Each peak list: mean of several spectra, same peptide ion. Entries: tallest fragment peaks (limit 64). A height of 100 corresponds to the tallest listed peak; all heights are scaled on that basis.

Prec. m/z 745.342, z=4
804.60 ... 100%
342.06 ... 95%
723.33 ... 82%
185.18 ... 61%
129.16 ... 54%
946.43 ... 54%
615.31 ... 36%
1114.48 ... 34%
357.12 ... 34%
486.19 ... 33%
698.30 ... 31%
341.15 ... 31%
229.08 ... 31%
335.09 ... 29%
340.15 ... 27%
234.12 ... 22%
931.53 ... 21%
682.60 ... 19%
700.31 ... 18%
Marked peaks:
- y2 +SK, 234.12
- y3 +T, 335.09
- y7, 723.33
- y10 +MFI, 1114.48
- y15²⁺, 804.60
- b2 +ID, 229.08
- b3 +Q, 357.12
- b4 +E, 486.19
- y1-H2O, 129.16
- b3-NH3, 340.15
- b6-NH3, 698.30
Call: IDQEQTPEDAEDGPPELMFIHGGHTSK (prob. 90%)
Modified residues: none
Molecular formula: C127H192N34O47S
Calculated mass: 2977.3400 Da
Intensity explained: 59%

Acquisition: organism=Zea mays. Fragmentation = HCD. Fragment m/z values are accurate only to about 0.5.